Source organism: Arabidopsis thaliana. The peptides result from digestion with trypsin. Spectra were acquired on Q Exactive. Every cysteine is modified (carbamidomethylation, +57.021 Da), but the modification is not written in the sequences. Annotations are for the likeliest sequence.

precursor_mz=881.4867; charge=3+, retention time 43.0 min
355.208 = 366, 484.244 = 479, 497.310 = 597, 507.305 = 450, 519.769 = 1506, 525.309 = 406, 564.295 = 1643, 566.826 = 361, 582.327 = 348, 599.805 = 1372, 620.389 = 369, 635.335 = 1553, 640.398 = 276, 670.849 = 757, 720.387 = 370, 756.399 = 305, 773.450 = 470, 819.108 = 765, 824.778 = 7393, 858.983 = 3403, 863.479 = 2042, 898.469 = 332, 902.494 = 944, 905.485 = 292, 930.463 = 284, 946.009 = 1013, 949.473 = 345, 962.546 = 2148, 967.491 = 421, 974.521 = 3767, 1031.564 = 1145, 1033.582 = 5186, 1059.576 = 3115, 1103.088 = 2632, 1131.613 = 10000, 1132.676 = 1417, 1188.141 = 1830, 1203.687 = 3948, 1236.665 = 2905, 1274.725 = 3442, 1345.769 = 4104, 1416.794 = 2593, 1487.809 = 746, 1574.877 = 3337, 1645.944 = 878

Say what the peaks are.
mz,ion
1131.613,y25^2
824.778,y27^3
1033.582,y9
1345.769,y13
1203.687,y11
974.521,y21^2
1274.725,y12
858.983,y18^2
1574.877,y16
1059.576,y23^2
1236.665,y27^2
1103.088,y24^2
1416.794,y14
962.546,y8
863.479,y7
1188.141,y26^2
946.009,y20^2
902.494,y19^2
497.310,a6
507.305,y4
525.309,b6
620.389,y5
566.826,y10^2
582.327,b7

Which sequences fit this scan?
{"GLPLGSGLGSSAASAAAAAVAVNEIFGRK": 0.99}